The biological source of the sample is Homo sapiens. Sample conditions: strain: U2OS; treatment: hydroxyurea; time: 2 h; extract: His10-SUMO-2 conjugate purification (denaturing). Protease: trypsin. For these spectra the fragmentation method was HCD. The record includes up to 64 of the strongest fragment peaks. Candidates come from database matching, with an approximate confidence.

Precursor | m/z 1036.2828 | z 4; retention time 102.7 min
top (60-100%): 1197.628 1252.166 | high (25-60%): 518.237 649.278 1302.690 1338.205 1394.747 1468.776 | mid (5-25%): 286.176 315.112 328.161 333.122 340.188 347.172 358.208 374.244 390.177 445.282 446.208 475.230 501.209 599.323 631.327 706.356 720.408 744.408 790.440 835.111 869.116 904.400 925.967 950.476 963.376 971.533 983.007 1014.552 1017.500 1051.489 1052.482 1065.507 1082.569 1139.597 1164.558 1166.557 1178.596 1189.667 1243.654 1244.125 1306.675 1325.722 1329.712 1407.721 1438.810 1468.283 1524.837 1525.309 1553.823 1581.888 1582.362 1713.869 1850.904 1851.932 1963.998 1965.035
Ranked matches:
- (+43.01)-FAQQMC(+57.02)TALLFLATPELSIIHC(+57.02)DLKPENILLC(+57.02)NPK (confident, 99%)
PTMs: carbamylation on the N-terminus, carbamidomethylation on C6, carbamidomethylation on C22 and carbamidomethylation on C32
Elemental formula: C184H297N47O53S4
Calculated monoisotopic mass: 4141.0873 Da
Mass error: +3.6 ppm
Explained intensity: 74%
Bond coverage: 21 of 34
From protein: Dual specificity tyrosine-phosphorylation-regulated kinase 1A (DYRK1A, Q13627)
Protein positions: 265-299
Observed mass: 4141.102 Da
Order not shown by the fragments: F1-Q3, C6-L9, P15-L17, S18-I19, P26-E27, N28-I29, L31-C32, N33-K35
Labelled peaks: 286.176 -> int TAL | 315.112 -> int C(+57.02)TA-H2O | 328.161 -> int AQQ | 333.122 -> int C(+57.02)TA | 340.188 -> int PEL | 358.208 -> y3 | 374.244 -> int LLF | 390.177 -> b3 | 445.282 -> int ALLF | 446.208 -> int C(+57.02)TAL | 501.209 -> b4-NH3 | 518.237 -> b4 | 599.323 -> y10++ | 631.327 -> y5 | 649.278 -> b5 | 744.408 -> y6 | 835.111 -> y21+++ | 925.967 -> y15++ | 963.376 -> b8-H2O | 971.533 -> y8 | 1082.569 -> y18++ | 1197.628 -> y10 | 1243.654 -> y21-NH3++ | 1252.166 -> y21++ | 1302.690 -> y22++ | 1325.722 -> y11 | 1329.712 -> y23-NH3++ | 1338.205 -> y23++ | 1394.747 -> y24++ | 1438.810 -> y12 | 1468.283 -> y25++ | 1468.776 -> y25++ iso1 | 1524.837 -> y26++ | 1553.823 -> y13 | 1713.869 -> y14 | 1850.904 -> y15 | 1963.998 -> y16